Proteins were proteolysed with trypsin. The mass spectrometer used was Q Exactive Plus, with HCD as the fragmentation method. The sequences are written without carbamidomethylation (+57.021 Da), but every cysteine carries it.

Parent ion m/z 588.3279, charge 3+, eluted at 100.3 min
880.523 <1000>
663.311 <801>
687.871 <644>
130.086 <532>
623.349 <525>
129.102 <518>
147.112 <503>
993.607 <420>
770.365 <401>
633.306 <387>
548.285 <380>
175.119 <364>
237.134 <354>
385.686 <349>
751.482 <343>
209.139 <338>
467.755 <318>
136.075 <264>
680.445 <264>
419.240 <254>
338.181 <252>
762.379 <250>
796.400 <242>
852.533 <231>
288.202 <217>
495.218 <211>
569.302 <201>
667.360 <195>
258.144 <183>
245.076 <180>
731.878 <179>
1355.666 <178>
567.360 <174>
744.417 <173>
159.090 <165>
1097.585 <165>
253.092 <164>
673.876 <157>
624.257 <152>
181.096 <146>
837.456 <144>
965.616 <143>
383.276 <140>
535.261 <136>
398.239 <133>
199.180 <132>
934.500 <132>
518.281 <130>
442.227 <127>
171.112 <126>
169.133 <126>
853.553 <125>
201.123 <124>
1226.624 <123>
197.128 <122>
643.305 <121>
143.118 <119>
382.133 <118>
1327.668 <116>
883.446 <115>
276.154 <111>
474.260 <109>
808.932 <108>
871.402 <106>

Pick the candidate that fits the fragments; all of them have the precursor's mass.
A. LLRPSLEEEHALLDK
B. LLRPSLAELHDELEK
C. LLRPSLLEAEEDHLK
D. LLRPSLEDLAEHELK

It is B, LLRPSLAELHDELEK. Ion types: b and y; matched: 5 for A, 18 for B, 8 for C and 6 for D.

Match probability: 99%
Ion assignments:
y1	147.112
y2	276.154
y4	518.281
y5	633.306
y6	770.365
y6(2+)	385.686
y7	883.446
y7(2+)	442.227
b3	383.276
b5	567.360
b6	680.445
b7	751.482
b8	880.523
b9	993.607
b11(2+)	623.349
b12(2+)	687.871
b13(2+)	744.417
b14(2+)	808.932
y1-H2O	129.102
y1-NH3	130.086
y2-H2O	258.144
a2	199.180
a8	852.533
a9	965.616
int(SL)	201.123
int(DE)	245.076
int(HD)	253.092
int(HDE)	382.133
int(ELHD)	495.218